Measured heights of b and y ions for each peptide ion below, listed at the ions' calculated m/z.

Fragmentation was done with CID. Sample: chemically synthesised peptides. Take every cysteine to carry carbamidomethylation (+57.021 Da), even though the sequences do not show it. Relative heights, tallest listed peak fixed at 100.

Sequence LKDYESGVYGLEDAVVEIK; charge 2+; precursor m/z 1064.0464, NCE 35
1235.652, 100 = y11 | 892.441, 51 = b8 | 1478.774, 42 = y14 | 1072.589, 34 = y10 | 1391.742, 30 = y13 | 658.413, 21 = y6 | 1469.679, 21 = b13 | 902.483, 19 = y8 | 1055.504, 19 = b9 | 1639.785, 17 = b15
1225.610, 16 = b11 | 1738.853, 16 = b16 | 488.308, 13 = y4 | 1867.896, 13 = b17 | 1334.720, 12 = y12 | 1885.907, 12 = y17 | 1015.567, 11 = y9 | 1607.816, 11 = y15 | 773.440, 10 = y7 | 649.319, 10 = b5
1007.504, 10 = y18^2+ | 1354.652, 8 = b12 | 736.351, 8 = b6 | 1770.880, 8 = y16 | 1112.526, 7 = b10 | 1540.717, 6 = b14 | 389.239, 6 = y3 | 934.452, 5 = b17^2+ | 587.376, 5 = y5 | 793.373, 5 = b7
520.277, 4 = b4 | 357.213, 3 = b3 | 1980.980, 3 = b18 | 820.396, 3 = b15^2+ | 869.930, 3 = b16^2+ | 990.994, 2 = b18^2+ | 885.943, 2 = y16^2+ | 613.309, 2 = b11^2+ | 528.256, 1 = b9^2+ | 770.862, 1 = b14^2+
943.457, 1 = y17^2+ | 508.287, 1 = y9^2+ | 804.412, 1 = y15^2+ | 696.374, 1 = y13^2+ | 618.330, 1 = y11^2+

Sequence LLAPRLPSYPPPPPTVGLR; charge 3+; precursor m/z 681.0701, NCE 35
515.806, 100 = y10^2+ | 1011.599, 63 = b9 | 933.552, 20 = y9 | 554.829, 16 = b10^2+ | 603.356, 16 = b11^2+ | 836.499, 10 = y8 | 418.753, 9 = y8^2+ | 467.279, 9 = y9^2+ | 597.338, 6 = y11^2+ | 506.303, 5 = b9^2+
651.882, 5 = b12^2+ | 1030.604, 4 = y10 | 739.446, 4 = y7 | 848.535, 3 = b8 | 848.993, 3 = b16^2+ | 664.450, 2 = b6 | 1108.651, 2 = b10 | 642.393, 2 = y6 | 298.213, 2 = b3 | 370.227, 1 = y7^2+
227.175, 1 = b2 | 551.366, 1 = b5 | 799.459, 1 = b15^2+ | 964.559, 1 = y18^2+ | 700.408, 1 = b13^2+ | 761.503, 1 = b7 | 877.504, 1 = b17^2+ | 689.380, 1 = y13^2+ | 321.700, 1 = y6^2+ | 395.265, 1 = b4
345.224, 1 = y3 | 381.255, 1 = b7^2+ | 288.203, 1 = y2 | 640.854, 1 = y12^2+ | 273.174, 1 = y5^2+ | 1193.668, 1 = y11 | 276.187, 1 = b5^2+

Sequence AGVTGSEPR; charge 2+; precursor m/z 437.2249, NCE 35
646.315, 100 = y6 | 545.268, 90 = y5 | 373.196, 36 = y7^2+ | 329.182, 35 = b4 | 488.246, 31 = y4 | 401.214, 30 = y3 | 272.172, 22 = y2 | 228.134, 22 = b3 | 323.661, 19 = y6^2+ | 386.203, 16 = b5
602.278, 11 = b7 | 473.235, 9 = b6 | 175.119, 5 = y1 | 129.066, 4 = b2 | 745.384, 4 = y7 | 273.138, 3 = y5^2+ | 699.331, 2 = b8 | 802.405, 2 = y8

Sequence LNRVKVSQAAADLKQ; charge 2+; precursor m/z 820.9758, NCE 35
747.941, 100 = b14^2+ | 1253.696, 40 = b12 | 683.894, 22 = b13^2+ | 1366.780, 14 = b13 | 627.352, 14 = b12^2+ | 710.467, 12 = b6 | 1138.669, 11 = b11 | 388.255, 10 = y3 | 931.484, 9 = y9 | 1067.632, 9 = b10
996.595, 8 = b9 | 611.399, 7 = b5 | 925.558, 7 = b8 | 797.499, 5 = b7 | 275.171, 5 = y2 | 384.235, 5 = b3 | 574.320, 5 = y5 | 569.838, 5 = b11^2+ | 483.304, 4 = b4 | 503.282, 3 = y4
645.357, 3 = y6 | 1030.553, 3 = y10 | 716.394, 3 = y7 | 844.452, 3 = y8 | 534.320, 3 = b10^2+ | 1257.716, 2 = y12 | 515.780, 2 = y10^2+ | 1158.648, 2 = y11 | 764.434, 2 = y14^2+ | 629.362, 2 = y12^2+
1494.875, 1 = b14 | 707.412, 1 = y13^2+ | 399.253, 1 = b7^2+ | 463.283, 1 = b8^2+ | 466.246, 1 = y9^2+ | 1413.817, 1 = y13 | 358.701, 1 = y7^2+